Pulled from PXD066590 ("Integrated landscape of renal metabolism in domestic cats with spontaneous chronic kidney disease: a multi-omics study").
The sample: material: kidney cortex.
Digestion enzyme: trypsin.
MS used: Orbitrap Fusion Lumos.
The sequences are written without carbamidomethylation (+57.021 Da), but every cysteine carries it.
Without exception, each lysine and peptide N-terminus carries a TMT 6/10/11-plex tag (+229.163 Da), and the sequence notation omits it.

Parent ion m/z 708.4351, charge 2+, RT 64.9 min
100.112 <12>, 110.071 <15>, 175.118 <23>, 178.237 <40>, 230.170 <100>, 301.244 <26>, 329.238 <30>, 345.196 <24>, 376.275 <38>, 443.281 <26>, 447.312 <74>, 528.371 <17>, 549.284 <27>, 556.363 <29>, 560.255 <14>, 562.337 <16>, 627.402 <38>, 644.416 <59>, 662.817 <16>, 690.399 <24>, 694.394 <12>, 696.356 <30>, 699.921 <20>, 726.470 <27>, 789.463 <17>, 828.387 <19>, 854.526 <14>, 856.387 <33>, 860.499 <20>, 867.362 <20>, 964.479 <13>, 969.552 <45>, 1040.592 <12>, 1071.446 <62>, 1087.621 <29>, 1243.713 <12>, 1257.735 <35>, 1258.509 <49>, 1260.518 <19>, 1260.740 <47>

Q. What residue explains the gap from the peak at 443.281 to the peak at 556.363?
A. Difference 113.082, in line with leucine or isoleucine (L/I) (residue mass 113.084).

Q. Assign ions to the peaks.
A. 376.275 (y1 +K), 447.312 (y2 +A), 562.337 (y3 +D), 690.399 (y4 +Q), 789.463 (y5 +V), 860.499 (y6 +A), 1087.621 (y8 +NL), 329.238 (b1 +V), 443.281 (b2 +N), 556.363 (b3 +L), 627.402 (b4 +A), 726.470 (b5 +V), 854.526 (b6 +Q), 969.552 (b7 +D), 1040.592 (b8 +A), 301.244 (a1), 528.371 (a3), 699.921 (parent-NH3^2), 230.170 (tag ion)

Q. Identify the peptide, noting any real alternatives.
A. VNLAVQDAK
Confidence: confident, 99%

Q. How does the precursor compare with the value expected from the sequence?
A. Against the calculated m/z of 708.4348, the error is +0.5 ppm.

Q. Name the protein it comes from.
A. Aldehyde dehydrogenase domain-containing protein (ALDH9A1, A0ABI7W1L9), residues 75 to 83.

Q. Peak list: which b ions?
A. b1, b2, b3, b4, b5, b6, b7 and b8.